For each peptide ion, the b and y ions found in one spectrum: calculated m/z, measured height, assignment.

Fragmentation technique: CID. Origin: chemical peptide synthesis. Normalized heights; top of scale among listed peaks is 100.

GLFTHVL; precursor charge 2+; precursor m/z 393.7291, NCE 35
132.102 2 <y1>
171.113 28 <b2>
308.676 18 <y5++>
318.181 8 <b3>
328.182 1 <b6++>
365.218 3 <y6++>
368.229 3 <y3>
419.229 2 <b4>
469.277 18 <y4>
556.288 2 <b5>
616.345 100 <y5>
655.356 9 <b6>

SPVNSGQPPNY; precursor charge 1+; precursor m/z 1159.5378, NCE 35
393.177 4 <y3>
490.230 100 <y4>
618.288 2 <y5>
670.315 19 <b7>
675.310 2 <y6>
762.342 3 <y7>
767.368 2 <b8>
876.385 6 <y8>
975.453 1 <y9>
978.464 10 <b10>
1072.506 2 <y10>

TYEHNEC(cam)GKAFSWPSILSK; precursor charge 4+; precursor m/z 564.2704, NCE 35
234.145 1 <y2>
265.118 4 <b2>
323.135 42 <b5++>
347.229 2 <y3>
387.656 1 <b6++>
415.742 2 <y7++>
459.258 4 <y8++>
460.313 8 <y4>
467.672 2 <b7++>
475.535 3 <b12+++>
496.182 2 <b8++>
531.220 18 <b4>
532.792 4 <y9++>
537.273 3 <y14+++>
537.561 100 <b13+++>
547.345 17 <y5>
595.748 2 <b10++>
598.923 2 <b15+++>
644.398 46 <y6>
645.263 18 <b5>
660.869 5 <y12++>
663.988 29 <y17+++>
669.283 5 <b11++>
674.312 10 <b17+++>
703.323 7 <b18+++>
712.799 29 <b12++>
718.342 5 <y18+++>
740.884 5 <y13++>
774.305 3 <b6>
805.838 63 <b13++>
897.881 1 <b15++>
934.336 2 <b7>

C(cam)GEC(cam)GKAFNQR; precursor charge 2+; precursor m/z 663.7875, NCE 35
218.059 3 <b2>
303.178 7 <y2>
347.102 27 <b3>
410.725 4 <y7++>
417.220 20 <y3>
455.681 2 <b8++>
490.740 34 <y8++>
507.133 10 <b4>
512.702 2 <b9++>
555.261 10 <y9++>
564.154 54 <b5>
576.732 5 <b10++>
583.772 19 <y10++>
635.326 100 <y5>
692.249 16 <b6>
763.286 20 <b7>
820.442 35 <y7>
910.355 10 <b8>
980.473 33 <y8>
1024.397 6 <b9>
1109.516 7 <y9>
1152.456 11 <b10>

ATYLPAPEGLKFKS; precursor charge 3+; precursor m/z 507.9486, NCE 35
173.092 3 <b2>
336.155 6 <b3>
381.213 10 <y3>
449.239 21 <b4>
453.258 3 <y8++>
488.777 10 <y9++>
537.303 100 <y10++>
593.845 13 <y11++>
675.377 36 <y12++>
708.898 30 <b13++>

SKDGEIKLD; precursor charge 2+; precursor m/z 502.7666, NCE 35
216.134 26 <b2>
247.129 18 <y2>
331.161 19 <b3>
337.690 1 <y6++>
375.224 20 <y3>
379.706 3 <b7++>
388.183 4 <b4>
395.203 12 <y7++>
436.248 76 <b8++>
459.251 16 <y8++>
488.308 39 <y4>
517.225 12 <b5>
617.350 4 <y5>
630.309 25 <b6>
674.372 34 <y6>
758.404 48 <b7>
789.399 100 <y7>
871.488 4 <b8>

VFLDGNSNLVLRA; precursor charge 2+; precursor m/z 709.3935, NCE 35
246.156 9 <y2>
247.144 10 <b2>
359.240 18 <y3>
360.228 7 <b3>
386.737 1 <y7++>
458.309 23 <y4>
475.255 12 <b4>
529.783 2 <y10++>
532.277 3 <b5>
571.393 19 <y5>
646.320 9 <b6>
659.859 12 <y12++>
664.870 100 <b12++>
685.436 14 <y6>
772.468 17 <y7>
847.394 3 <b8>
886.510 7 <y8>
943.532 34 <y9>
960.479 9 <b9>
1058.559 31 <y10>
1059.547 23 <b10>
1171.643 20 <y11>
1172.631 20 <b11>

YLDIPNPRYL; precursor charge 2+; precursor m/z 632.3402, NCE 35
277.155 7 <b2>
295.165 1 <y2>
380.211 2 <y6++>
392.182 34 <b3>
505.266 28 <b4>
548.319 9 <y4>
566.793 4 <b9++>
602.318 2 <b5>
662.362 2 <y5>
716.361 4 <b6>
759.415 100 <y6>
872.499 6 <y7>
969.515 2 <b8>
987.526 18 <y8>

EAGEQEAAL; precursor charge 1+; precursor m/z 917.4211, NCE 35
515.210 9 <b5>
531.277 3 <y5>
644.252 9 <b6>
715.289 42 <b7>
717.341 2 <y7>
786.326 100 <b8>
788.378 1 <y8>

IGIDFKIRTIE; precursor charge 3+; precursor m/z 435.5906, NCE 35
148.060 2 <y1>
171.113 4 <b2>
259.650 1 <y4++>
261.145 1 <y2>
284.197 2 <b3>
362.192 2 <y3>
380.240 6 <y6++>
399.224 30 <b4>
453.774 68 <y7++>
511.287 9 <y8++>
518.293 2 <y4>
522.814 5 <b9++>
546.292 1 <b5>
567.830 24 <y9++>
579.356 7 <b10++>
596.340 100 <y10++>
631.377 6 <y5>

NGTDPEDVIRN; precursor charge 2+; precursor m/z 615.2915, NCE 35
273.119 6 <b3>
289.162 20 <y2>
388.146 25 <b4>
402.246 18 <y3>
421.722 20 <y7++>
479.235 4 <y8++>
485.199 4 <b5>
501.314 13 <y4>
529.759 5 <y9++>
549.265 26 <b10++>
558.270 8 <y10++>
729.269 6 <b7>
745.384 3 <y6>
828.337 11 <b8>
842.437 100 <y7>
941.421 13 <b9>
957.464 38 <y8>
1058.511 5 <y9>
1097.522 4 <b10>